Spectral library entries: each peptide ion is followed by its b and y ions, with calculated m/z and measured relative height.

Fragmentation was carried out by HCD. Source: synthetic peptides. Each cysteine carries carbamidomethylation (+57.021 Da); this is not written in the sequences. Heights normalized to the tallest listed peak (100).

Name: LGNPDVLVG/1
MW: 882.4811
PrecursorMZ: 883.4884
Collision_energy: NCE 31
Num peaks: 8
171.113 7 b2
285.156 51 b3
382.208 8 b4
497.235 49 b5
596.304 100 b6
599.340 22 y6
709.388 63 b7
808.456 19 b8

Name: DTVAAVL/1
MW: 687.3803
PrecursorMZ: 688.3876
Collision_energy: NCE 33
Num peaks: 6
217.082 22 b2
231.170 15 y2
316.150 49 b3
387.187 100 b4
458.225 71 b5
557.293 7 b6

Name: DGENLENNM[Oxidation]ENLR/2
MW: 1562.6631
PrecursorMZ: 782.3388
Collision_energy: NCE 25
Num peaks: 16
175.119 17 y1
288.203 13 y2
302.098 17 b3
402.246 9 y3
416.141 18 b4
529.225 37 b5
531.289 13 y4
631.793 15 y10^2
658.268 10 b6
678.324 15 y5
792.367 25 y6
906.410 66 y7
1035.452 100 y8
1148.536 31 y9
1262.579 15 y10
1276.475 5 b11

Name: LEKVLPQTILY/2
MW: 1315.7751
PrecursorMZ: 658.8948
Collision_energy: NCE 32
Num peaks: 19
182.081 41 y1
243.134 15 b2
295.165 85 y2
371.229 14 b3
404.750 14 b7^2
455.274 40 b8^2
470.297 48 b4
509.297 5 y4
511.816 5 b9^2
568.358 3 b10^2
583.381 100 b5
680.434 3 b6
734.408 40 y6
808.493 23 b7
847.492 5 y7
909.540 81 b8
1022.624 50 b9
1074.656 5 y9
1135.708 7 b10

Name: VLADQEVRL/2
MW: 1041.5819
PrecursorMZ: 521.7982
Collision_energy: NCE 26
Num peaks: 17
132.102 1 y1
213.160 34 b2
284.197 6 b3
288.203 5 y2
322.690 2 y5^2
380.203 1 y6^2
387.271 4 y3
399.224 2 b4
415.722 3 y7^2
456.251 3 b8^2
472.264 9 y8^2
516.314 6 y4
644.373 10 y5
759.400 22 y6
830.437 100 y7
911.495 1 b8
943.521 12 y8

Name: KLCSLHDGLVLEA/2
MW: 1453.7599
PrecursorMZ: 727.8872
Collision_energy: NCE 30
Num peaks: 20
219.098 7 y2
242.186 3 b2
332.182 9 y3
370.200 2 b6^2
402.217 2 b3
427.713 8 b7^2
456.224 48 b8^2
512.766 100 b9^2
562.300 81 b10^2
602.333 3 b5
618.842 23 b11^2
683.363 18 b12^2
739.392 5 b6
853.441 2 y8
854.419 6 b7
911.440 5 b8
1024.524 20 b9
1123.593 23 b10
1213.588 3 y11
1236.677 7 b11

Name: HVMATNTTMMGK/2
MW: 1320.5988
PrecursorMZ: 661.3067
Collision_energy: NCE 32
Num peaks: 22
147.113 9 y1
204.134 30 y2
237.135 100 b2
335.175 26 y3
368.175 8 b3
378.179 2 b7^2
439.212 8 b4
466.215 18 y4
540.260 3 b5
567.263 12 y5
654.303 4 b6
668.311 8 y6
755.350 4 b7
782.354 7 y7
856.398 10 b8
883.401 14 y8
954.438 22 y9
987.439 9 b9
1085.479 89 y10
1118.479 4 b10
1175.501 2 b11
1184.547 22 y11

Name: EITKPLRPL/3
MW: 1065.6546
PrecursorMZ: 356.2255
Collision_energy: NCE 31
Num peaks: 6
229.155 7 y2
298.200 14 y5^2
362.247 3 y6^2
385.256 12 y3
498.340 19 y4
595.393 100 y5

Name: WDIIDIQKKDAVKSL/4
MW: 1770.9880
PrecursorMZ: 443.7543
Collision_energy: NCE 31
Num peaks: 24
132.102 26 y1
219.134 26 y2
302.114 25 b2
339.541 3 y9^3
347.229 38 y3
377.236 42 y10^3
380.732 4 y7^2
415.198 12 b3
415.578 9 y11^3
444.779 19 y8^2
446.297 10 y4
453.273 16 y12^3
490.968 3 y13^3
508.809 35 y9^2
517.334 10 y5
529.310 12 y14^3
565.351 38 y10^2
622.864 100 y11^2
632.361 10 y6
643.309 4 b5
679.406 72 y12^2
760.456 10 y7
888.551 7 y8
1016.610 3 y9

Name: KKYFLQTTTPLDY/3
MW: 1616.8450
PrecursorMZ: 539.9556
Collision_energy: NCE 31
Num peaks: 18
129.102 14 b2^2
182.081 100 y1
257.197 3 b2
297.108 47 y2
420.261 2 b3
455.263 2 b7^2
505.787 3 b8^2
507.245 3 y4
556.311 19 b9^2
567.329 4 b4
604.837 5 b10^2
661.379 5 b11^2
680.413 5 b5
718.893 12 b12^2
808.472 4 b6
909.519 4 b7
1010.567 2 b8
1111.615 10 b9

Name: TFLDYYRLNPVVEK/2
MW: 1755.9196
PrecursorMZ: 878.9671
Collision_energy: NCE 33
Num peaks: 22
147.113 51 y1
249.123 85 b2
276.155 58 y2
362.207 8 b3
375.224 52 y3
477.234 12 b4
571.345 34 y5
593.798 38 b9^2
640.854 18 y10^2
642.325 21 b10^2
685.388 7 y6
754.909 10 y12^2
959.462 10 b7
1072.546 14 b8
1117.636 11 y9
1186.589 100 b9
1280.700 14 y10
1382.710 33 b11
1395.727 18 y11
1481.779 34 b12
1508.811 17 y12
1610.821 21 b13

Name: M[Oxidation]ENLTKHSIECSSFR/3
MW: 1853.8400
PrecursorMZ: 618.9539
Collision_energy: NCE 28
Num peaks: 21
175.119 18 y1
277.085 27 b2
391.128 18 b3
435.711 9 b7^2
479.227 36 b8^2
496.251 18 y4
504.212 18 b4
535.769 18 b9^2
561.753 45 y9^2
600.290 27 b10^2
625.801 18 y10^2
656.282 45 y5
676.325 55 y11^2
732.867 36 y12^2
733.355 36 b6
785.325 100 y6
789.888 91 y13^2
854.410 36 y14^2
898.409 36 y7
985.441 45 y8
1122.500 18 y9

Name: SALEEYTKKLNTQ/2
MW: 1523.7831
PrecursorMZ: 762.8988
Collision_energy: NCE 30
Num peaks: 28
147.076 66 y1
159.076 56 b2
248.124 72 y2
272.160 100 b3
362.167 14 y3
401.203 54 b4
475.251 8 y4
498.280 11 y8^2
530.246 37 b5
562.801 23 y9^2
582.319 4 b10^2
603.346 56 y5
627.322 57 y10^2
639.340 13 b11^2
683.864 82 y11^2
689.864 20 b12^2
693.309 12 b6
719.383 22 y12^2
731.441 36 y6
794.357 9 b7
832.489 70 y7
995.552 74 y8
1050.547 20 b9
1124.595 55 y9
1163.631 22 b10
1253.637 42 y10
1277.674 21 b11
1366.721 7 y11